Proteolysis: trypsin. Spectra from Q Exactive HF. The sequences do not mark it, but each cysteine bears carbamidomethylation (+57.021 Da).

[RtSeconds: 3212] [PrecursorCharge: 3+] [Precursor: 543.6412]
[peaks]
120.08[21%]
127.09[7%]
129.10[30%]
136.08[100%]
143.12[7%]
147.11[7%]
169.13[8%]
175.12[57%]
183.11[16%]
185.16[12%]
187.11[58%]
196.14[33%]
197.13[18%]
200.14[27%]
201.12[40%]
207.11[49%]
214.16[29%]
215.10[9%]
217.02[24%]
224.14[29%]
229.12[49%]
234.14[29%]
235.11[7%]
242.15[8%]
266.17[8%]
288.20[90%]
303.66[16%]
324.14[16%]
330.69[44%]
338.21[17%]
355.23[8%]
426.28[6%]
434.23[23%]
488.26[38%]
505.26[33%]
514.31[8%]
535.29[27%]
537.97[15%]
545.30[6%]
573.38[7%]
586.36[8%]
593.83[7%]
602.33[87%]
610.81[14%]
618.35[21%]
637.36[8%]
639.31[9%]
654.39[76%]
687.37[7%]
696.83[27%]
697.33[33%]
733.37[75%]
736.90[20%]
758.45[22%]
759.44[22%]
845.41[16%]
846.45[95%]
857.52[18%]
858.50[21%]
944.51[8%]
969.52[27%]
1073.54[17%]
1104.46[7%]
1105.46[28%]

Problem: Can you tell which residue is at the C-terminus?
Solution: Arginine (R)

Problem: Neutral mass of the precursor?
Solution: 1627.902 Da, where the mass equals 3 times (m/z − 1.00728).

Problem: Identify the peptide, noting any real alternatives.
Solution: {"RVLGLDLSDESLRR": 0.99}

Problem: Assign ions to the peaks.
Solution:
y10^2: 602.33
b6: 654.39
y1: 175.12
y5^2: 330.69
y8^2: 488.26
b9: 969.52
b2-17^2: 120.08
y13^2: 736.90
y7-17: 845.41
precursor-17^3: 537.97
y4-17: 514.31
b6-17: 637.36
y4^2: 266.17
y12^2: 687.37
b4: 426.28

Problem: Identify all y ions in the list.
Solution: y1, y4, y5, y8, y10, y12 and y13.

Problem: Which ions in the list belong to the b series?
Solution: b4, b6 and b9.